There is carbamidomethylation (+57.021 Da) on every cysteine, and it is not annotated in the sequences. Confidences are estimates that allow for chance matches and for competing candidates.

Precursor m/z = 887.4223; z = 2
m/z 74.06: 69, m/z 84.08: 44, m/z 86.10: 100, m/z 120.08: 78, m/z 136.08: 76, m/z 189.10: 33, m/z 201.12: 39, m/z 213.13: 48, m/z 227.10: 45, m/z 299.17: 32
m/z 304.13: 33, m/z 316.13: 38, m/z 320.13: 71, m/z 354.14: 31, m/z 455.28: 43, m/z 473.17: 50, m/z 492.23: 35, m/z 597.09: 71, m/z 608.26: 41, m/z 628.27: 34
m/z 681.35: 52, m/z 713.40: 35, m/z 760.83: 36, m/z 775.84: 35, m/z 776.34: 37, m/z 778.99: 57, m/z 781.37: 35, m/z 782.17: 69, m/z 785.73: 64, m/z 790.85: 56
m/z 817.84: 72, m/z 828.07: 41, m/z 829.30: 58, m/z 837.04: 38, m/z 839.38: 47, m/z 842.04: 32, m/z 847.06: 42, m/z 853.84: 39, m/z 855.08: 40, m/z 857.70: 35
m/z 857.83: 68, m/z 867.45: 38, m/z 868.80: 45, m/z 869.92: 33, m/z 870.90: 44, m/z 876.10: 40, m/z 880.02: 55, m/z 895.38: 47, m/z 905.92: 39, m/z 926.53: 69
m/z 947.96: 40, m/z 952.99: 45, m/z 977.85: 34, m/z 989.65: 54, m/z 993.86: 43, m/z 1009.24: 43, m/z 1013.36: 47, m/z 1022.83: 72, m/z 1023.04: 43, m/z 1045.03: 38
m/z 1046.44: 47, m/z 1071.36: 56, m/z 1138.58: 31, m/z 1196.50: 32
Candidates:
#1 [Gln->pyro-Glu]-QLRDEIDEFFSTYK (0.60)
#2 something unlisted (0.40)
Measured neutral mass: 1772.830 Da
Explained peaks: 86.10 [immonium L/I]; 120.08 [immonium F]; 136.08 [immonium Y]; 608.26 [b5-NH3]

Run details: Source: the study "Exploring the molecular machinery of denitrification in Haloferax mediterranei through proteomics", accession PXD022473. The sample was taken from Haloferax mediterranei ATCC 33500. The sample: strain: R-4 (ATCC 33500); material: membrane fraction (detergent micelles); genotype: wild type; treatment: anaerobic with 50 mM nitrate (denitrifying); time: 6 days anaerobic incubation; medium: 20% salt water with 0.5% yeast extract; extract: Triton X-100 solubilised membrane proteins; method: reversed-phase peptide LC, positive ESI QTOF, Auto MS/MS. Digestion protease: trypsin. Fragmentation was done with CID.